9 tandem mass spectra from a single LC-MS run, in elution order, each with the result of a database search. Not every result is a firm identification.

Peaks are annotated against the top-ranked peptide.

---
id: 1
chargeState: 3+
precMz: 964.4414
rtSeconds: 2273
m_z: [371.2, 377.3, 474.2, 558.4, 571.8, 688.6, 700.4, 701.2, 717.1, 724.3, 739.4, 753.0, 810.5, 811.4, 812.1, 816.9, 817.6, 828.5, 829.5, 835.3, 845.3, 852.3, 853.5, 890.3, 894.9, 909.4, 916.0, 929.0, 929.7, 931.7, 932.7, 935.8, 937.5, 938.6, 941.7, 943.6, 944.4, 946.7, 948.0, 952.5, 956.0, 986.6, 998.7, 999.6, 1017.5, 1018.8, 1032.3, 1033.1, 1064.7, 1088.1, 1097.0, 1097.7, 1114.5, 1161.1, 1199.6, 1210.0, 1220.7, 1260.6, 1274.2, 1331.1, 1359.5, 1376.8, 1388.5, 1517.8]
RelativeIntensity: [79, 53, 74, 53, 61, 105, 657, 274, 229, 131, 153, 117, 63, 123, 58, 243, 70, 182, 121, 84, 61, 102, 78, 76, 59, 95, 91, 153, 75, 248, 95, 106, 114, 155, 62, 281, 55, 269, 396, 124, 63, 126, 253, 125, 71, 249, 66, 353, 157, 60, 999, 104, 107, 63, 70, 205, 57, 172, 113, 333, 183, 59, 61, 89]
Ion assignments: 700.4: y(6), 701.2: y(6) M+1, 998.7: y(9), 717.1: b(11)^2+, 1210.0: b(20)^2+, 1359.5: b(23)^2+, 828.5: y(7), 1260.6: y(11), 938.6: b(15)-18^2+, 724.3: b(4), 999.6: y(9) M+1, 811.4: y(7)-17, 829.5: y(7) M+1, 1274.2: y(23)^2+ or b(21)^2+, 688.6: b(10)^2+, 852.3: b(5), 909.4: b(6), 474.2: y(4), 810.5: y(7)-18, 941.7: y(8), 1388.5: y(12)
Hits: {"(tmt)-DNQHQGSYSEGAQM(ox)N(deam)GIQPEEIGR": "70%", "(tmt)-DNQHQ(deam)GSYSEGAQM(ox)NGIQPEEIGR": "10%", "(tmt)-DNQHQGSYSEGAQ(deam)M(ox)NGIQPEEIGR": "5%"}
Species: Homo sapiens | Measured neutral mass: 2890.302 Da

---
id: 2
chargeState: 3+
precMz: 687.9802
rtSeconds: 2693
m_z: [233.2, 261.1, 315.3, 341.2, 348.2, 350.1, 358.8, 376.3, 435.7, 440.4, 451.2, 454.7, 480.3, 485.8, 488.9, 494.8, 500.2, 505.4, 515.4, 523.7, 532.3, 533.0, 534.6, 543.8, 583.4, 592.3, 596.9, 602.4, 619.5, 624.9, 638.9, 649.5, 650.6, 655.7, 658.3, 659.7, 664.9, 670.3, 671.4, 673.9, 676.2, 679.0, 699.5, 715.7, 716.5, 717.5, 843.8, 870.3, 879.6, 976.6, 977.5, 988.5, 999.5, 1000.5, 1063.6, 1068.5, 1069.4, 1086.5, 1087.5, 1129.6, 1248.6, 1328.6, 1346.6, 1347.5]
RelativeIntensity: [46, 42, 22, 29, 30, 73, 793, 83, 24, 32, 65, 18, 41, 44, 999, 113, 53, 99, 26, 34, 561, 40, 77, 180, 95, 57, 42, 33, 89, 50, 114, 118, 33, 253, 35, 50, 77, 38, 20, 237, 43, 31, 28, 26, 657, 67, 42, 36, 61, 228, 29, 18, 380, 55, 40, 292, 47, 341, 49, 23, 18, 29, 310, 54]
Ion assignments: 488.9: y(6)^2+, 358.8: y(4)^2+, 716.5: y(4), 532.3: y(7)^2+, 999.5: b(6), 1086.5: b(7), 1346.6: b(9), 1068.5: b(7)-18, 655.7: precursor-98^3+, 976.6: y(6), 494.8: b(7)-98^2+, 505.4: y(2), 583.4: b(8)-18^2+, 619.5: y(3), 376.3: y(1), 664.9: b(9)-18^2+, 717.5: y(4) M+1, 879.6: y(5), 592.3: b(8)^2+, 1000.5: b(6) M+1, 1347.5: b(9) M+1, 500.2: b(6)^2+, 624.9: b(9)-98^2+, 1087.5: b(7) M+1, 1069.4: b(7)-18 M+1, 596.9: y(8)^2+, 1063.6: y(7), 870.3: b(5), 602.4: y(3)-17, 440.4: y(5)^2+, 1328.6: b(9)-18, 977.5: y(6) M+1, 699.5: y(4)-17, 515.4: b(3)-98, 988.5: b(7)-98, 1248.6: b(9)-98
Hits: {"(tmt)-SES(ph)PC(cam)ESPYPNEK(tmt)": "85%", "(tmt)-S(ph)ESPC(cam)ESPYPNEK(tmt)": "10%"}
Elemental formula: C79[13C]8H135N18[15N]2O33PS | Monoisotopic mass: 2060.9168 Da | Cleavages seen: 8 of 12 | Species: Homo sapiens | Measured neutral mass: 2060.919 Da

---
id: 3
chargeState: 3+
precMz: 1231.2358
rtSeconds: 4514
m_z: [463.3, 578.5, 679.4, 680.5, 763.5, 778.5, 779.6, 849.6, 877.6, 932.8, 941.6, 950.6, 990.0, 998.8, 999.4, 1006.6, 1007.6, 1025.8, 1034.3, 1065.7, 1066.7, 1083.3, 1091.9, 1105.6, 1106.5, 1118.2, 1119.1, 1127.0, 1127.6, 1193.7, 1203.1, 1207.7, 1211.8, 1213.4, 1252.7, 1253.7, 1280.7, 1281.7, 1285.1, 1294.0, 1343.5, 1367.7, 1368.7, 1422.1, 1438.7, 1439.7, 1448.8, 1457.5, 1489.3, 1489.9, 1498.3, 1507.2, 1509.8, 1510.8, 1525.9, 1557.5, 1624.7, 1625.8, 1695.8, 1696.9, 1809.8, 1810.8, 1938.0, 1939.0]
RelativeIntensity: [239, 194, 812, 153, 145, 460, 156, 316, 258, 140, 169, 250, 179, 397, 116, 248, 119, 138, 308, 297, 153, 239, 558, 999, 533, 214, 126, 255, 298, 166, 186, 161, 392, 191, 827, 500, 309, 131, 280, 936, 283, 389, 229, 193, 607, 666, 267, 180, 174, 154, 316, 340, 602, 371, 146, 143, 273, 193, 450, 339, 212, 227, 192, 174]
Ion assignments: 1105.6: b(8), 1294.0: y(23)^2+, 1252.7: b(9), 679.4: y(4), 1439.7: b(11) M+1, 1438.7: b(11), 1509.8: b(12), 1091.9: y(19)^2+, 1106.5: b(8) M+1, 1253.7: b(9) M+1, 778.5: y(5), 1695.8: b(14), 998.8: y(17)^2+, 1367.7: y(11), 1510.8: b(12) M+1, 1696.9: b(14) M+1, 849.6: y(6), 1280.7: y(10), 1034.3: y(18)^2+, 1065.7: y(8), 1343.5: y(24)^2+, 1624.7: b(13), 877.6: y(15)^2+ or b(6), 1127.0: y(20)^2+, 950.6: y(7), 1006.6: b(7), 463.3: y(2), 1368.7: y(11) M+1, 1810.8: b(15) M+1, 1118.2: y(20)-18^2+, 1809.8: b(15), 578.5: y(3), 1422.1: b(25)^2+, 1625.8: b(13) M+1, 1938.0: b(16), 1457.5: b(26)^2+, 1939.0: b(16) M+1, 941.6: y(16)^2+, 1193.7: y(9), 779.6: y(5) M+1, 680.5: y(4) M+1, 1066.7: y(8) M+1, 1525.9: y(13), 763.5: y(13)^2+ or b(5), 1557.5: b(28)^2+, 1007.6: b(7) M+1
Hits: {"(tmt)-TTSEDNEVFGEADANQNNGTSSQDTAVTDSK(tmt) via the M+1 peak": "40%", "(tmt)-TTSEDNEVFGEADANQNN(deam)GTSSQDTAVTDSK(tmt)": "40%", "(tmt)-TTSEDNEVFGEADAN(deam)QNNGTSSQDTAVTDSK(tmt)": "10%", "(tmt)-TTSEDNEVFGEADANQN(deam)NGTSSQDTAVTDSK(tmt)": "5%"}
Species: Homo sapiens | Measured neutral mass: 3690.686 Da (M+1 peak)

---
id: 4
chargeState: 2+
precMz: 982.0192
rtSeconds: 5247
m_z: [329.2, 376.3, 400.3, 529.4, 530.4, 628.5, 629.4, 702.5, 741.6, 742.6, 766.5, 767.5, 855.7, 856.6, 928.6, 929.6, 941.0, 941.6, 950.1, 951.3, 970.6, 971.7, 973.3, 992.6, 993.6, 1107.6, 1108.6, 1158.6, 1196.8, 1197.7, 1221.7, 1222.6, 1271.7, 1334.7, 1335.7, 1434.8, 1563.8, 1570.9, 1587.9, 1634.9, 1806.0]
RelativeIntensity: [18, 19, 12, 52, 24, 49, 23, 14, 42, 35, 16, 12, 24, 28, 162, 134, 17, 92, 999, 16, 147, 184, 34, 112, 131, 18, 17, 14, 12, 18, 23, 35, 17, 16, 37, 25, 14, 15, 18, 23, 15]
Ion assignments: 970.6: b(7), 992.6: y(6), 529.4: b(3), 628.5: b(4), 741.6: b(5), 530.4: b(3) M+1, 855.7: b(6), 1221.7: y(8), 629.4: b(4) M+1, 376.3: y(1), 766.5: y(4), 1196.8: b(9), 400.3: b(2)
Hits: {"(tmt)-VAEVLNDPENM(ox)EK(tmt) via the M+1 peak": "75%", "(tmt)-VAEVLN(deam)DPENM(ox)EK(tmt)": "15%", "(tmt)-VAEVLNDPEN(deam)M(ox)EK(tmt)": "10%"}
Species: Homo sapiens | Measured neutral mass: 1962.024 Da (M+1 peak)

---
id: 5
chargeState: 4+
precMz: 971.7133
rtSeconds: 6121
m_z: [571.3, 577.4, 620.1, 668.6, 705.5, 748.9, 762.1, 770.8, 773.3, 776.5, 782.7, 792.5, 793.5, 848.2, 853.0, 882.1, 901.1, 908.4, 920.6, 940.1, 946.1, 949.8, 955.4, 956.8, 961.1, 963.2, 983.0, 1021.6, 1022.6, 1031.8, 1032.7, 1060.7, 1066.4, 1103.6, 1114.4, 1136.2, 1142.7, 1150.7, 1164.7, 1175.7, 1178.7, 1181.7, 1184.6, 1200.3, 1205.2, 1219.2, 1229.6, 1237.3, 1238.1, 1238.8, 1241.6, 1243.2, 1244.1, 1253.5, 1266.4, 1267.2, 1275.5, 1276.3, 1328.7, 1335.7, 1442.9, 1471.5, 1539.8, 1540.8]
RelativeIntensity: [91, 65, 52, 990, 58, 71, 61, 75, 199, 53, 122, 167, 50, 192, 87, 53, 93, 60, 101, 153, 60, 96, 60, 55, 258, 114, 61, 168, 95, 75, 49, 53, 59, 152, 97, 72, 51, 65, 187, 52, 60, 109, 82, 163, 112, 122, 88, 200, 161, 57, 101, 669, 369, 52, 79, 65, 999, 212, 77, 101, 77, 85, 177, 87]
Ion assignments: 1275.5: y(23)^2+, 668.6: b(11)^2+, 773.3: b(6), 1539.8: y(14), 1021.6: y(9), 792.5: y(7), 1200.3: y(33)^3+, 1103.6: b(29)^3+, 782.7: b(20)^3+, 1205.2: b(32)^3+, 920.6: y(8), 1241.6: y(11), 1335.7: b(11), 1022.6: y(9) M+1, 901.1: b(24)^3+, 1540.8: y(14) M+1, 853.0: b(22)^3+, 1471.5: y(27)^2+, 1184.6: y(10), 1328.7: y(12), 577.4: y(5), 705.5: y(6), 793.5: y(7) M+1
Hits: {"(tmt)-GPANGFR(me)GGYDGYRPSFSNTPNSGYTQSQFSAPR": "75%"}
Measured neutral mass: 3882.824 Da

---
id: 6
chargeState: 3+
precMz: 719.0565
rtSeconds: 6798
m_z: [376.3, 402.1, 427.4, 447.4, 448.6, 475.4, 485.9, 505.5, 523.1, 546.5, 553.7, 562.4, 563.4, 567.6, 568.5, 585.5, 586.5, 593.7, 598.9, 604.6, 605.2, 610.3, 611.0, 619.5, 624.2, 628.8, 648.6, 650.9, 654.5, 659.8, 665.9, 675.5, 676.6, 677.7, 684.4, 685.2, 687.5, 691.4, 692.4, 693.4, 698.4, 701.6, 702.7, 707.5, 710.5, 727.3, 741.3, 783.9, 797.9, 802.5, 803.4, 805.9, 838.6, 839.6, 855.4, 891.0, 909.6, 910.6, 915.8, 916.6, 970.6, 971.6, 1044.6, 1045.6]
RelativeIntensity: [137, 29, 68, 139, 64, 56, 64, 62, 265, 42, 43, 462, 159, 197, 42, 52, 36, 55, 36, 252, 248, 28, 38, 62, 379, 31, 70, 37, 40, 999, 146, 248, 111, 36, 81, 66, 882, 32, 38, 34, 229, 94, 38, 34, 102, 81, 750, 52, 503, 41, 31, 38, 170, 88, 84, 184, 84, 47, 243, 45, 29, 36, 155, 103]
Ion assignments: 659.8: b(10)^2+, 741.3: b(11)^2+, 562.4: y(3), 624.2: b(9)^2+, 675.5: y(4), 698.4: b(4)-17, 567.6: b(8)^2+, 838.6: y(5), 563.4: y(3) M+1, 447.4: y(2), 376.3: y(1), 676.6: y(4) M+1, 839.6: y(5) M+1, 855.4: b(13)^2+, 909.6: y(6), 485.9: b(7)^2+, 910.6: y(6) M+1, 802.5: b(5), 970.6: b(7)
Hits: {"(tmt)-AYHNSPAYLAYIN(deam)AK(tmt)": "98%"}
Elemental formula: C95[13C]8H153N21[15N]2O27 | Monoisotopic mass: 2154.1515 Da | Cleavages seen: 9 of 14 | Species: Homo sapiens | Measured neutral mass: 2154.148 Da

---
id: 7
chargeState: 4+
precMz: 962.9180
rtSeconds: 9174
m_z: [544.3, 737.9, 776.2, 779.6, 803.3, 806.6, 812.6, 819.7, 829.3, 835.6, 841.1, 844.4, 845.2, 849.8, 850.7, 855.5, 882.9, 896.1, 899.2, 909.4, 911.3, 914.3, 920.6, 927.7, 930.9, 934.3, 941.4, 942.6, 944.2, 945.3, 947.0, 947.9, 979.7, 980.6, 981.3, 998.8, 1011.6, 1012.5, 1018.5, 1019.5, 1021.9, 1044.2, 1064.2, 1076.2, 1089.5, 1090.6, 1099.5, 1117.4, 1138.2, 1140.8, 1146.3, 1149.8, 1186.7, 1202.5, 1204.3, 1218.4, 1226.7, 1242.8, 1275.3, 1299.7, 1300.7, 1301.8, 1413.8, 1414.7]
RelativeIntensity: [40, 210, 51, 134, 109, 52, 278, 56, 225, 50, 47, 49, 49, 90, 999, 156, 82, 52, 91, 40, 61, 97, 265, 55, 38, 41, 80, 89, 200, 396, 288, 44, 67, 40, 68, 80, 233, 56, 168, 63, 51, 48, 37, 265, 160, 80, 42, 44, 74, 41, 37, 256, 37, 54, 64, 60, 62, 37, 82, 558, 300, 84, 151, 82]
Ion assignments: 850.7: b(18)^3+, 1299.7: y(11), 1300.7: y(11) M+1, 812.6: b(17)^3+, 920.6: b(20)^3+, 1076.2: b(15)^2+, 1149.8: b(16)^2+, 1011.6: b(14)^2+, 1018.5: y(8), 1089.5: y(9), 855.5: y(7), 1413.8: y(12), 779.6: b(10)^2+, 914.3: y(15)^2+, 849.8: y(14)^2+, 882.9: b(19)^3+, 1275.3: b(18)^2+, 1090.6: y(9) M+1, 1019.5: y(8) M+1, 1202.5: y(10), 544.3: b(3), 1146.3: y(19)^2+
Hits: {"(tmt)-QADRDWYM(ox)MDEGYDEFHNPLAYSSEDYVR via the M+1 peak": "50%", "(tmt)-QADRDWYMM(ox)DEGYDEFHNPLAYSSEDYVR via the M+1 peak": "40%", "(tmt)-QADRDWYM(ox)MDEGYDEFHN(deam)PLAYSSEDYVR": "5%"}
Species: Homo sapiens | Measured neutral mass: 3847.643 Da (M+1 peak)

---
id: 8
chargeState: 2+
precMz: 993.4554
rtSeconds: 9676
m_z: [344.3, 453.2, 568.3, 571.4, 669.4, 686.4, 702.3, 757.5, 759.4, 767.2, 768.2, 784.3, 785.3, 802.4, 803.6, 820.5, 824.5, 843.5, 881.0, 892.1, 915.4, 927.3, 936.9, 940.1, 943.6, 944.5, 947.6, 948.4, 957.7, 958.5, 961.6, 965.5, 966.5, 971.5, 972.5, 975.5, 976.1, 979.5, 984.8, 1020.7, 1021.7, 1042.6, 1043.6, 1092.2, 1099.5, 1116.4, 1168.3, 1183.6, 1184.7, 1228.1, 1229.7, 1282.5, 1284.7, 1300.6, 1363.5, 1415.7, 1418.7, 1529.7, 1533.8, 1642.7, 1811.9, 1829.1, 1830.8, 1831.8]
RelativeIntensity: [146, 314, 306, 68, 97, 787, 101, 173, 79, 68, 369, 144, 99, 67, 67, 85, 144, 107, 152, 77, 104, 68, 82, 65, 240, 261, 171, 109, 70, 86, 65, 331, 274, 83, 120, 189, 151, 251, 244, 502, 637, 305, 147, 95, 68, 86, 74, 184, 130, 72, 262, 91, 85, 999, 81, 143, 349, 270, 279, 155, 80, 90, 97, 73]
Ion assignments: 1300.6: y(10), 686.4: b(4), 1418.7: b(10), 453.2: y(3), 568.3: y(4), 1042.6: b(7), 1533.8: b(11), 1529.7: y(12), 1229.7: y(9), 944.5: y(7), 984.8: precursor-18^2+, 943.6: b(6), 757.5: b(5), 1642.7: y(13), 344.3: b(1), 784.3: y(6), 1415.7: y(11), 669.4: b(4)-17, 1282.5: y(10)-18, 1811.9: b(13), 767.2: y(6)-17, 927.3: y(7)-17, 571.4: b(3)
Hits: {"(tmt)-NINDAWVC(cam)TN(deam)DMFR": "98%"}
Elemental formula: C82[13C]4H129N22[15N]O27S2 | Monoisotopic mass: 1984.8974 Da | Cleavages seen: 11 of 13 | Species: Homo sapiens | Measured neutral mass: 1984.896 Da

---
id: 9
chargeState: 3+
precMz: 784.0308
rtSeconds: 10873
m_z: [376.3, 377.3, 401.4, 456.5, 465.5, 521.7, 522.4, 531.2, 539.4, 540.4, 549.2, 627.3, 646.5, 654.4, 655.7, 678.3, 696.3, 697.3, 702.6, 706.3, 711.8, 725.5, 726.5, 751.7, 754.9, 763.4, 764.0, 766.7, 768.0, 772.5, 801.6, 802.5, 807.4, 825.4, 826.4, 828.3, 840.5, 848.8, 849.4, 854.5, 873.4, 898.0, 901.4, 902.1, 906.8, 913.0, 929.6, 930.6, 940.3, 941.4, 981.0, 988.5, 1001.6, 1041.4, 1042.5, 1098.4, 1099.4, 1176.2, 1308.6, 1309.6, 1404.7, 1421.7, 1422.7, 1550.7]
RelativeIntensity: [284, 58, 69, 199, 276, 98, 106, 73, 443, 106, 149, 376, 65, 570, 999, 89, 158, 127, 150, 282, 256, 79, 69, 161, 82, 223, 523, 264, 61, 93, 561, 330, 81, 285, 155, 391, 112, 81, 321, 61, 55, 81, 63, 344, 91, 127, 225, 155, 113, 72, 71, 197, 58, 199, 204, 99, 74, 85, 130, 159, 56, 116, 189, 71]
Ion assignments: 655.7: y(9)^2+, 654.4: y(3), 801.6: y(4), 539.4: y(2), 828.3: y(12)^2+, 627.3: y(8)^2+, 802.5: y(4) M+1, 825.4: b(7), 376.3: y(1), 706.3: y(10)^2+, 465.5: y(5)^2+, 711.8: b(13)^2+, 929.6: y(5), 763.4: y(11)^2+, 1041.4: b(9), 696.3: b(6), 930.6: y(5) M+1, 826.4: b(7) M+1, 702.6: b(13)-18^2+, 549.2: b(5), 1308.6: b(12), 1421.7: b(13), 940.3: b(8), 540.4: y(2) M+1, 1098.4: b(10), 906.8: b(16)^2+, 678.3: b(6)-18, 807.4: b(7)-18, 848.8: b(15)^2+, 1099.4: b(10) M+1, 531.2: b(5)-18, 941.4: b(8) M+1, 401.4: y(4)^2+, 901.4: y(13)^2+, 377.3: y(1) M+1
Hits: {"DDC(cam)GTFEDTGPLLQFDYK(tmt)": "99%"}
Elemental formula: C101[13C]4H153N22[15N]O36S | Monoisotopic mass: 2349.0674 Da | Cleavages seen: 12 of 17 | Species: Homo sapiens | Measured neutral mass: 2349.071 Da

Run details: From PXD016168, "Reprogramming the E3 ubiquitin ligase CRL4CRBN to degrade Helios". In terms of species, the sample is from Homo sapiens. Proteins were digested with trypsin. Tandem mass spectra were obtained on Orbitrap Fusion Lumos by means of CID fragmentation. Fragment masses are of low resolution, good to about 0.5 m/z.